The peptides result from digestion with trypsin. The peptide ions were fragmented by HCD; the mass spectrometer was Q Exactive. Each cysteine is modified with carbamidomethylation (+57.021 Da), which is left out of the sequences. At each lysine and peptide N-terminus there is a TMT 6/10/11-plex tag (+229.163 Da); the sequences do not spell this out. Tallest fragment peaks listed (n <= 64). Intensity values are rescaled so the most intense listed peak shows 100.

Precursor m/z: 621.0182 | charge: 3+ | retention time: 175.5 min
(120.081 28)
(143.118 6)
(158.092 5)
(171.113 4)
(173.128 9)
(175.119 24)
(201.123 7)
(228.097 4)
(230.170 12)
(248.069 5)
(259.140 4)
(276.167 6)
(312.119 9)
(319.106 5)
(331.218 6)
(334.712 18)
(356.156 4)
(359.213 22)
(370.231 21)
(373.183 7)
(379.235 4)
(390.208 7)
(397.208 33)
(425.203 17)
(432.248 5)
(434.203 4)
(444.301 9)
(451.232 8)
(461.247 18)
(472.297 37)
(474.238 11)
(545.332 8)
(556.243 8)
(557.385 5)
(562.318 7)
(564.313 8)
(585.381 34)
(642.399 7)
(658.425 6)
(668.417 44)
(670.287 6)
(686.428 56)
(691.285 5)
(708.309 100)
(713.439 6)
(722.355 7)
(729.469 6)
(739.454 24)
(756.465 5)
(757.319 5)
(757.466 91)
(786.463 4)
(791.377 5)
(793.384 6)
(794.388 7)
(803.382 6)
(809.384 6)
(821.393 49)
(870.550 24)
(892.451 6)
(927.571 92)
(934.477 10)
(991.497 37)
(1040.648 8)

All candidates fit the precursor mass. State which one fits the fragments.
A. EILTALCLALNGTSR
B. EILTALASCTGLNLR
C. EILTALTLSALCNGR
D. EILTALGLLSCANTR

D, namely EILTALGLLSCANTR.

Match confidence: 0.99
Identified fragments: 143.118 (LG-CO internal), 158.092 (y1-NH3), 171.113 (LG internal), 173.128 (LS-CO internal), 175.119 (y1), 201.123 (LS internal), 230.170 (cleaved tag), 248.069 (SC internal), 259.140 (y2-NH3), 276.167 (y2), 319.106 (SCA internal), 331.218 (a1), 359.213 (b1), 373.183 (y3-NH3), 390.208 (y3), 444.301 (a2), 461.247 (y4), 472.297 (b2), 474.238 (LLSC internal), 557.385 (a3), 585.381 (b3), 668.417 (b4-H2O), 686.428 (b4), 691.285 (y6-NH3), 708.309 (y6), 729.469 (a5), 739.454 (b5-H2O), 757.466 (b5), 803.382 (y7-H2O), 821.393 (y7), 870.550 (b6), 927.571 (b7), 934.477 (y8), 991.497 (y9), 1040.648 (b8)